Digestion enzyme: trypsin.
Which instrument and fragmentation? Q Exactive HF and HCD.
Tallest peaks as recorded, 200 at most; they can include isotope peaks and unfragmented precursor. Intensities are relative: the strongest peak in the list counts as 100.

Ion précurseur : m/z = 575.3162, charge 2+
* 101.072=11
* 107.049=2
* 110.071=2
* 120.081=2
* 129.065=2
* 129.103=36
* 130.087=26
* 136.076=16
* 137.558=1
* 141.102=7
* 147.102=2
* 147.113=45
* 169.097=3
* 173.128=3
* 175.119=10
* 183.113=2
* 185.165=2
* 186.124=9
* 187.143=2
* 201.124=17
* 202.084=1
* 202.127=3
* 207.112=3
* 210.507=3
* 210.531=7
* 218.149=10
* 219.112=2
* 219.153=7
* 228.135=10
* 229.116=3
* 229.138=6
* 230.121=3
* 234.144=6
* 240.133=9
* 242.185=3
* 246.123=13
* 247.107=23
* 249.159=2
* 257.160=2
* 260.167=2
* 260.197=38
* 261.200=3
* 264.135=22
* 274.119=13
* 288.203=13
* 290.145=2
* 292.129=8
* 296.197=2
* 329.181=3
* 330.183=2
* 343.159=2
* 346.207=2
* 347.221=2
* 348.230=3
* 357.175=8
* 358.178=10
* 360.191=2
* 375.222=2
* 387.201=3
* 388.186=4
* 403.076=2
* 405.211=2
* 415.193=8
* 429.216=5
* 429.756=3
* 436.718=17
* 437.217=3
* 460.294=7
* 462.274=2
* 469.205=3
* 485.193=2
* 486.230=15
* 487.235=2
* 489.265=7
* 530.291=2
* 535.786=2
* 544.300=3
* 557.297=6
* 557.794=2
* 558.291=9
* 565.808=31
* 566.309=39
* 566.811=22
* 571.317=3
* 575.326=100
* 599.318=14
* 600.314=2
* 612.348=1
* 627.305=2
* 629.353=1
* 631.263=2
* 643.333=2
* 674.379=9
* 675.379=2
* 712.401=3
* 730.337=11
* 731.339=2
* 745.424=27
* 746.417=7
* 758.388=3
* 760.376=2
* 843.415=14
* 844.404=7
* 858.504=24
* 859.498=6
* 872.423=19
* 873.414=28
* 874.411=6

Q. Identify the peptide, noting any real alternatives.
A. QYIAK[Carbamidomethyl]NDIK (confidence 0.90)

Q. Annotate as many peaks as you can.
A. 147.113 [y1], 566.309 [precursor-H2O²⁺], 260.197 [y2], 129.103 [y1-H2O], 873.414 [b7-NH3], 745.424 [y6], 130.087 [y1-NH3], 858.504 [y7], 264.135 [a2], 566.811 [precursor-H2O²⁺ M+1], 872.423 [b7-H2O], 436.718 [b7-H2O²⁺], 201.124 [internal DI-CO], 136.076 [Imm-Y], 486.230 [internal AK[Carbamidomethyl]ND], 274.119 [b2-H2O], 101.072 [a1], 674.379 [y5], 292.129 [b2], 415.193 [internal K[Carbamidomethyl]ND], 489.265 [y4], 874.411 [b7-NH3 M+1], 388.186 [b3-NH3], 242.185 [y2-H2O], 229.116 [internal DI], 758.388 [b6-NH3], 202.127 [internal DI-CO M+1], 387.201 [b3-H2O], 261.200 [y2 M+1], 429.756 [y7²⁺], 329.181 [y5-NH3²⁺], 437.217 [b7-H2O²⁺ M+1], 375.222 [y3], 487.235 [internal AK[Carbamidomethyl]ND M+1], 257.160 [internal AK[Carbamidomethyl]], 675.379 [y5 M+1], 405.211 [b3], 343.159 [internal NDI]

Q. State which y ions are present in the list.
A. y1, y2, y3, y4, y5, y6 and y7.

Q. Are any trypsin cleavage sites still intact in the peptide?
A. Zero missed sites.

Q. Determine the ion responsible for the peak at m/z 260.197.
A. m/z 260.197 is assigned as y2, that is, the last 2 residues (IK), charge 1+.

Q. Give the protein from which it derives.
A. Pyruvate:ferredoxin oxidoreductase (pfo, Q183B6), residues 530 to 538.